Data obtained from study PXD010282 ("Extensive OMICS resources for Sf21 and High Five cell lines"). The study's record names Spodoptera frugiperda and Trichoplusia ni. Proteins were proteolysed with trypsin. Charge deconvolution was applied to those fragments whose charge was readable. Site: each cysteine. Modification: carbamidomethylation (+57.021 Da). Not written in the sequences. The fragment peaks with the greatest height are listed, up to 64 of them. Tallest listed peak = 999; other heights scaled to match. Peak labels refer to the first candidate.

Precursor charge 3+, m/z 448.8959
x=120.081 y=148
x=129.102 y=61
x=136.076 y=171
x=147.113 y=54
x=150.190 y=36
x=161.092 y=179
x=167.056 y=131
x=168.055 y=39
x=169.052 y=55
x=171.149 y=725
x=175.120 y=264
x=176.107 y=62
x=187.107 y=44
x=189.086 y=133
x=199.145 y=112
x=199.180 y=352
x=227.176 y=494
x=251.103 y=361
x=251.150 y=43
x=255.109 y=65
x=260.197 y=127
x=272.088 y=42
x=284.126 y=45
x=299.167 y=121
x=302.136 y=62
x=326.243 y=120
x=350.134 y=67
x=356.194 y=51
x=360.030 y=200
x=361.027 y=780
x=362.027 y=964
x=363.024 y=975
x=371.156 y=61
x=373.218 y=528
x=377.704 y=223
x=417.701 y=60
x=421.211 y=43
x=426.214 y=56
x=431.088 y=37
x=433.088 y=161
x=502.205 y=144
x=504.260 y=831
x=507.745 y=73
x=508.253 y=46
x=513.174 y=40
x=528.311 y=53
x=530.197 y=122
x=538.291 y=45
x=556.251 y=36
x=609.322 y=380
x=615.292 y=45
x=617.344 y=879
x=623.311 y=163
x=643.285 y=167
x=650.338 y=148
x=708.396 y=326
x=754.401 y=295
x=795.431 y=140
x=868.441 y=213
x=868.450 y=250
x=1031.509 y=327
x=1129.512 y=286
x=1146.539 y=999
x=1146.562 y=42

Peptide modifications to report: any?
Reportable modification: yes; deamidation on N3.

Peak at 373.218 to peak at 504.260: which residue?
It works out to 131.042, which fits methionine (M) (residue mass 131.040).

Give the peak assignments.
136.076 = imm Y, 171.149 = a2, 175.120 = y1, 199.145 = b2, 251.150 = int(HL), 356.194 = y3-NH3, 373.218 = y3, 377.704 = y6++, 421.211 = b7++, 426.214 = y7-NH3++, 504.260 = y4, 507.745 = y8-NH3++, 530.197 = int(N[+0.9840]YNH), 617.344 = y5, 623.311 = y10++, 754.401 = y6, 868.450 = y7, 1031.509 = y8, 1129.512 = y9-NH3, 1146.539 = y9

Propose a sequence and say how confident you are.
VVN[+0.9840]YNHLMPTR [0.98]

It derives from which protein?
60S ribosomal protein L27 (LOC118269161, Q962T3, Spodoptera frugiperda), residues 74 to 84 (shared; other genes: 1).

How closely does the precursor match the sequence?
Since the calculated m/z is 448.8958, the error works out to +0.2 ppm.

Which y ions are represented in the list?
y1, y3, y4, y5, y6, y7, y8, y9 and y10.